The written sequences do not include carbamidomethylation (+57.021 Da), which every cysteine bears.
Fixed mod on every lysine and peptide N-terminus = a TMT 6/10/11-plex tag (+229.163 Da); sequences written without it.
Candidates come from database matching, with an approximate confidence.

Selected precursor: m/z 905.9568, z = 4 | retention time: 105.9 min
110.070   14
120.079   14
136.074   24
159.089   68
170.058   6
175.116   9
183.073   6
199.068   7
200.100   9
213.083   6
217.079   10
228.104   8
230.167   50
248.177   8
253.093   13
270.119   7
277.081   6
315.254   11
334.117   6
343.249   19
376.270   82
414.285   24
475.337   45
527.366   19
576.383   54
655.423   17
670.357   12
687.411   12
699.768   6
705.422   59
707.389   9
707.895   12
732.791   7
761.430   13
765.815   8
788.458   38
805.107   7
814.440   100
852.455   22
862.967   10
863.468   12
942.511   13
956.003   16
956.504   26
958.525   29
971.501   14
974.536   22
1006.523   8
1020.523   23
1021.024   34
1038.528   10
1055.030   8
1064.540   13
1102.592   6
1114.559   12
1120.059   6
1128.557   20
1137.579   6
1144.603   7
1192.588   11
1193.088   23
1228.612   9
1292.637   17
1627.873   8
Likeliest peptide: LALQTSDWIRVDPWESEQAQWM(+15.99)ETVK (secure, 99%)
Mods: oxidation on M22
Theoretical neutral mass: 3619.8387 Da
Mass error: -11.2 ppm
Explained intensity: 79%
From protein: Nicotinamide/nicotinic acid mononucleotide adenylyltransferase 3 (Nmnat3, Q99JR6)
Residues: 70-95
Protein's organism: Mus musculus
Observed mass: 3619.798 Da
Ion assignments:
| m/z | ion |
|---|---|
| 159.089 | W immonium |
| 199.068 | int(ES-H2O) |
| 200.100 | int(QA) |
| 213.083 | int(DP) |
| 217.079 | int(ES) |
| 230.167 | whole tag |
| 277.081 | int(M(+15.99)E) |
| 315.254 | a1 |
| 334.117 | int(WM(+15.99)) |
| 343.249 | b1 |
| 376.270 | y1 |
| 414.285 | b2 |
| 475.337 | y2 |
| 527.366 | b3 |
| 576.383 | y3 |
| 655.423 | b4 |
| 687.411 | y4-H2O |
| 705.422 | y4 |
| 707.389 | b10++ |
| 707.895 | b10++ M+1 |
| 788.458 | y5-CH4SO |
| 814.440 | b12++ |
| 852.455 | y5 |
| 862.967 | b13++ |
| 863.468 | b13++ M+1 |
| 956.003 | b14++ |
| 956.504 | b14++ M+1 |
| 958.525 | b7 |
| 974.536 | y6-CH4SO |
| 1020.523 | b15++ |
| 1021.024 | b15++ M+1 |
| 1038.528 | y6 |
| 1055.030 | b16-H2O++ |
| 1102.592 | y7-CH4SO |
| 1128.557 | b17++ |
| 1144.603 | b8 |
| 1192.588 | b18++ |
| 1193.088 | b18++ M+1 |
| 1627.873 | b12 |

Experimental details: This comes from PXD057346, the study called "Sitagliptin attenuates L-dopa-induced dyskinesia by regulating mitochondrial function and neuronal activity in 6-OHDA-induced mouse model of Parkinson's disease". Sample: Mus musculus. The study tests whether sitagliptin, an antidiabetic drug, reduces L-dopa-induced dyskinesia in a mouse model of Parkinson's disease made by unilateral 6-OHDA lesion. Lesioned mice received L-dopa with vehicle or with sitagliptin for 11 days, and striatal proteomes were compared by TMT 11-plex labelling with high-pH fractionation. Conditions of this sample: run type: fraction series; material: striatum; mixed conditions: vehicle + L-dopa and sitagliptin + L-dopa; fraction: fraction 09. The proteins had been digested by trypsin. Acquired on Orbitrap Exploris 240 with HCD.